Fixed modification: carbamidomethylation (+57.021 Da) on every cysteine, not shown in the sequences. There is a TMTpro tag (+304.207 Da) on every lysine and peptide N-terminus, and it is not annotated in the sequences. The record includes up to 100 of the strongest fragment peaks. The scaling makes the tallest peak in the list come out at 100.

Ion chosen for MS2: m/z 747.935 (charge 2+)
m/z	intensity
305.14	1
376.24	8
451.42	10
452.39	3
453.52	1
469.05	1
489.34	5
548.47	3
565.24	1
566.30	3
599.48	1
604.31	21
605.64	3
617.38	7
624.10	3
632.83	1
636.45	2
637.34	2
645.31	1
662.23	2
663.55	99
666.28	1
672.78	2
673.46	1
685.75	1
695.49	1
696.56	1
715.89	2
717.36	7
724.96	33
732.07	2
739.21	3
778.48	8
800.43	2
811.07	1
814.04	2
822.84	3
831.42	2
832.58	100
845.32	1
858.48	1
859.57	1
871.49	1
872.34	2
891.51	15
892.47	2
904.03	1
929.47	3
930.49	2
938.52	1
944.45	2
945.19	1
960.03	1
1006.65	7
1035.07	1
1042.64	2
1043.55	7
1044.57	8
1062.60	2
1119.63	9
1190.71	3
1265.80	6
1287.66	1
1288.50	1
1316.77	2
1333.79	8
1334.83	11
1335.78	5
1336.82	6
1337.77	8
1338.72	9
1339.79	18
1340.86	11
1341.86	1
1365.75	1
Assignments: 376.24 [b(1)], 451.42 [y(1)], 452.39 [y(1) M+1], 489.34 [b(2)], 548.47 [y(2)], 604.31 [b(3)], 663.55 [y(3)], 717.36 [b(4)], 778.48 [y(4)], 832.58 [b(5)], 891.51 [y(5)], 892.47 [y(5) M+1], 929.47 [b(6)-18], 930.49 [b(6)-18 M+1], 1006.65 [y(6)], 1044.57 [b(7)], 1119.63 [y(7)]
Possible sequences:
1) ALDIDDPK, probability 0.95
Mods: only the fixed ones
Explained intensity: 60%
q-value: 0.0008
Protein: TEX13 family member C3 (Tex13c3, Q810P0)
Species: Mus musculus
Measured neutral mass: 1493.855 Da
Order not shown by the fragments: none

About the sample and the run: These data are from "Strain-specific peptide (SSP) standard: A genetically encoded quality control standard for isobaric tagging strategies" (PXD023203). Sampled organism(s): Mus musculus. Digestion protease: trypsin. MS instrument: Orbitrap Eclipse | fragmentation: CID. Expect fragment mass errors of up to 0.5 m/z.